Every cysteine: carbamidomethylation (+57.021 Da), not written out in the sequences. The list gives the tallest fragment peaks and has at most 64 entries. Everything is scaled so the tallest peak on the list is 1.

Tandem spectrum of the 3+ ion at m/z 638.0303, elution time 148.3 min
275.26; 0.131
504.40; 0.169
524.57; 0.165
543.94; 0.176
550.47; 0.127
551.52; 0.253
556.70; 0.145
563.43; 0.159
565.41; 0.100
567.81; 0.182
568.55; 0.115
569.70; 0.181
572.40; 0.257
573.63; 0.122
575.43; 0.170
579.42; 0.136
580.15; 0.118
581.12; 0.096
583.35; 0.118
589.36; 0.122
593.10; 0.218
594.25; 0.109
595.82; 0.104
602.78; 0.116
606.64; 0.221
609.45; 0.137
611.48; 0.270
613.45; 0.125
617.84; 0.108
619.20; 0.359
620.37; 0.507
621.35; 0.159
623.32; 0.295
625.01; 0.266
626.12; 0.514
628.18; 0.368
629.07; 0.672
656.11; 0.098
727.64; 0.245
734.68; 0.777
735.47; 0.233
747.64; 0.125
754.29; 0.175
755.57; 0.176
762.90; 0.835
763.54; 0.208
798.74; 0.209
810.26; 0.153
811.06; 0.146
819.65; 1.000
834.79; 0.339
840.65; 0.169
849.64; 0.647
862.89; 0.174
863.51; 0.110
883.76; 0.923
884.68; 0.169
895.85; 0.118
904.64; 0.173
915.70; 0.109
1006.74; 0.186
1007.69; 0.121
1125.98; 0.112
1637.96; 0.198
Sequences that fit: {"TIQGLEIELQSQLALKQ": "very high"}
PTMs: none
Formula: C84H146N22O28
Calculated monoisotopic mass: 1911.0677 Da
Precursor mass error: +0.7 ppm
Intensity explained: 32%
Cleavages seen: 9 of 16
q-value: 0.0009
Peptide ends: one end was not made by the enzyme
Order taken from the database: T1-I2, Q3-I7, E8-L9, S11-Q12
Ion assignments:
819.65  b15 2+
883.76  b16 2+
762.90  b14 2+
849.64  y15 2+
572.40  y5
727.64  b13 2+
1637.96  b15
755.57  b7
840.65  y15-H2O 2+
563.43  b10 2+
579.42  y10 2+
275.26  y2
915.70  y8

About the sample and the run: The sample was prepared from Sus scrofa domesticus. Proteolytic enzyme: trypsin. Spectra were acquired on LTQ Orbitrap Elite. Expect fragment mass errors of up to 0.5 m/z.